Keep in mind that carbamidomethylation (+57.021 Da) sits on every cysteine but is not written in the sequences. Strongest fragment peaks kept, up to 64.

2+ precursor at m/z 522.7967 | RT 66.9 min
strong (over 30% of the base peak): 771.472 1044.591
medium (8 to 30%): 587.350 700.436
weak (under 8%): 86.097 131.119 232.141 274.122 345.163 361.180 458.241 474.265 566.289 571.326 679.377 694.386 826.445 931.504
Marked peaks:
mz,ion
86.097,L/I immonium
232.141,y2
274.122,b2
345.163,b3
361.180,y3
458.241,b4
474.265,y4
571.326,b5
587.350,y5
700.436,y6
771.472,y7
931.504,y8
1044.591,parent
Rank 1: LCALLIEGR, very high
Modified residues: only the fixed ones
Chemical formula: C45H81N13O13S
Precursor error: -0.9 ppm
Intensity explained: 94%
Backbone bonds with an ion: 7 of 8
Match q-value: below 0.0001
Measured neutral mass: 1043.579 Da
Order not fixed by the main ion series: G8-R9

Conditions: Species sampled: Pseudomonas fluorescens. Proteolytic enzyme: trypsin. Spectrometer: TripleTOF 6600.